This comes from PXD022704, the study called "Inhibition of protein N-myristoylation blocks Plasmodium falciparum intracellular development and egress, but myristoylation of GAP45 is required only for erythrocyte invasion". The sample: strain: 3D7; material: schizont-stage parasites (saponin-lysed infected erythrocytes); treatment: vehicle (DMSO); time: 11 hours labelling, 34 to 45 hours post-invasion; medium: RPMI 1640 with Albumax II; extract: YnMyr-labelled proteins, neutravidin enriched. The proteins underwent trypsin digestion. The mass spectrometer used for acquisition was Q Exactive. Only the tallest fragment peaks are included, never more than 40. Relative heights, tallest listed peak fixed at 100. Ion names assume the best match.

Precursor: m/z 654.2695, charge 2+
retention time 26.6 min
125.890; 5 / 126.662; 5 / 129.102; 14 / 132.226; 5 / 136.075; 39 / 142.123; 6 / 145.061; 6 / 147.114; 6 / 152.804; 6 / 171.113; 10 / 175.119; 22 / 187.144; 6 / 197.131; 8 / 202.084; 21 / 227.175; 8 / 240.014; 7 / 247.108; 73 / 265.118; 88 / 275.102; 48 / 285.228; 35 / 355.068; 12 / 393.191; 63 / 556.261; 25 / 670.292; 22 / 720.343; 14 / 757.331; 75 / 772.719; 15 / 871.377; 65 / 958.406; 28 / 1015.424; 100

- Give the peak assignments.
  y1 at 175.12; y3 at 393.19; y4 at 556.26; y5 at 670.29; y6 at 757.33; y7 at 871.38; y8 at 958.41; y9 at 1015.42; b2-H2O at 275.10; a2 at 265.12; internal GS at 145.06; internal SN at 202.08; imm Y at 136.08

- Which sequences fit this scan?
  EYGSNSNYSMR
Conf.: confident

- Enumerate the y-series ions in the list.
  y1, y3, y4, y5, y6, y7, y8 and y9.

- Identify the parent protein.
  Inner membrane complex protein (PF3D7_1345600, A0A5K1K8Y1), residues 53 to 63.

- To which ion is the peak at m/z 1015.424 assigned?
  m/z 1015.424, ion y9, the last 9 residues (GSNSNYSMR), charge 1+.

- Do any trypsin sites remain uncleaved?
  Zero missed sites.